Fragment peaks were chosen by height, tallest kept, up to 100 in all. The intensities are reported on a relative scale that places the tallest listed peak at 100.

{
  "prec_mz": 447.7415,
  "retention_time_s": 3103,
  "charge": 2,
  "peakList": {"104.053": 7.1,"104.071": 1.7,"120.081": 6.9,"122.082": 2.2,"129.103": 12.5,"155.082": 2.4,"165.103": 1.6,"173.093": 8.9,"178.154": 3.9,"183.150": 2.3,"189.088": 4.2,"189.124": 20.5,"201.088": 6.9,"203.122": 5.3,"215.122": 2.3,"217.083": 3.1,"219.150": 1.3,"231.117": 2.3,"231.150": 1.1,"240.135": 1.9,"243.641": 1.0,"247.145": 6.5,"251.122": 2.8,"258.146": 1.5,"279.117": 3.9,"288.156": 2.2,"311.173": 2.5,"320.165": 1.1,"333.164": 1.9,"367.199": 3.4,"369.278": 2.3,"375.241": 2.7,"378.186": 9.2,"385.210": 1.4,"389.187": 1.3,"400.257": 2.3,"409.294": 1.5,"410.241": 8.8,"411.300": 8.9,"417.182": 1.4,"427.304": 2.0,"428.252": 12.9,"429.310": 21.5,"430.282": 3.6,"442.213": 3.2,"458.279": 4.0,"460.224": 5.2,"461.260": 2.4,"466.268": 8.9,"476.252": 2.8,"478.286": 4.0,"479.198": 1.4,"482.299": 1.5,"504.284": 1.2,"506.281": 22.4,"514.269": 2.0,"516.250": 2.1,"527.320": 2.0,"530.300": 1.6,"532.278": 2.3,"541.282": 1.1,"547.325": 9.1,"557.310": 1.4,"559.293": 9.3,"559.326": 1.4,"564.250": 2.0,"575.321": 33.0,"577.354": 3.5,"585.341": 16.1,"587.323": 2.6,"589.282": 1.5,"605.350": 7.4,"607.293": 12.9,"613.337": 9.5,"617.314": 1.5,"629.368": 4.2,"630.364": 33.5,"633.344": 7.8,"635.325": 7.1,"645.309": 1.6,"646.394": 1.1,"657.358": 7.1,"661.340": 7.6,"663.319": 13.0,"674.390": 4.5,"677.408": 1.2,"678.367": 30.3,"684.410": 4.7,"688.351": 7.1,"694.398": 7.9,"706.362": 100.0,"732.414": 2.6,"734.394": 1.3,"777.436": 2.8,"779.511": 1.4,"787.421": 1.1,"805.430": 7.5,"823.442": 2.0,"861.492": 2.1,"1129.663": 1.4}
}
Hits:
1) AEKVFMVA | 0.99
Modified residues: none | Chemical formula: C41H67N9O11S | Monoisotopic mass: 893.4681 Da | Precursor mass error: +0.4 ppm | Intensity explained: 49% | Bonds covered: 6 of 7 | Source protein: Mitochondrial potassium channel (CCDC51, Q96ER9) | Location: 105-112 | Organism: Homo sapiens | Neutral mass: 893.468 Da | Residues whose order the peaks leave open: K3-V4
Fragment assignments:
189.124: y2
320.165: y3
694.398: y6
823.442: y7
201.088: b2
428.252: b4
575.321: b5
706.362: b6
805.430: b7
311.173: b3-H2O
410.241: b4-H2O
557.310: b5-H2O
688.351: b6-H2O
787.421: b7-H2O
173.093: a2
400.257: a4
547.325: a5
678.367: a6
777.436: a7
375.241: int. KVF
378.186: int. VFM
504.284: int. EKVF
506.281: int. KVFM
104.053: M immonium
120.081: F immonium

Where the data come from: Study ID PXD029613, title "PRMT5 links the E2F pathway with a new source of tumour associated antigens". Species of origin: Homo sapiens. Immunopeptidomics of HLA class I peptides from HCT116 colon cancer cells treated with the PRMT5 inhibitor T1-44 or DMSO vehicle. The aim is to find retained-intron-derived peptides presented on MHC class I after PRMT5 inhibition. The workflow contained no protease digestion step. Analysis was carried out on Orbitrap Fusion Lumos.